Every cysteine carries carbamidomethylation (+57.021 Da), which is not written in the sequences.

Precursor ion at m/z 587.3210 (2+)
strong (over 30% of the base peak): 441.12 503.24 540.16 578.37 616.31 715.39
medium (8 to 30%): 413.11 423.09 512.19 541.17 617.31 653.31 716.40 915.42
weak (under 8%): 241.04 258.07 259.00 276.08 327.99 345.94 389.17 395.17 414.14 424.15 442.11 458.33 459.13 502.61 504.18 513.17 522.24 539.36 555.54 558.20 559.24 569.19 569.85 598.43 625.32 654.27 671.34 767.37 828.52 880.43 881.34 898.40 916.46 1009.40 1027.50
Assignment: EESLVINLEK
Posterior probability: 99%
Chemical formula: C51H88N12O19
Calculated monoisotopic mass: 1172.6289 Da
Backbone bonds with an ion: 7 of 9
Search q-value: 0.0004
Stretches of unproven order: E9-K10
Fragment matches: 616.31 = y5; 540.16 = b5-H2O; 715.39 = y6; 503.24 = y4; 578.37 = precursor-H2O++; 441.12 = b4-H2O; 653.31 = b6-H2O; 617.31 = y5 isotope; 915.42 = y8; 716.40 = y6 isotope; 541.17 = b5-H2O isotope; 558.20 = b5; 654.27 = b6-H2O isotope; 504.18 = y4 isotope; 1009.40 = b9-H2O; 828.52 = y7; 458.33 = y8++; 880.43 = b8-H2O; 389.17 = y3; 916.46 = y8 isotope; 327.99 = b3-H2O; 276.08 = y2; 671.34 = b6; 259.00 = b2; 459.13 = b4; 241.04 = b2-H2O; 559.24 = b5 isotope; 767.37 = b7-H2O

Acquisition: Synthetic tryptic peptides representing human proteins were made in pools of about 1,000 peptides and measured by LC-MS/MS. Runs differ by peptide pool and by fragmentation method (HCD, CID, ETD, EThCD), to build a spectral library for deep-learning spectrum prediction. The sample: run type: standard; material: synthetic tryptic peptide pool. MS/MS on Orbitrap Fusion ETD, fragmentation by CID. The fragment scans are low resolution (about ±0.5 m/z). Sample: chemically synthesised peptides.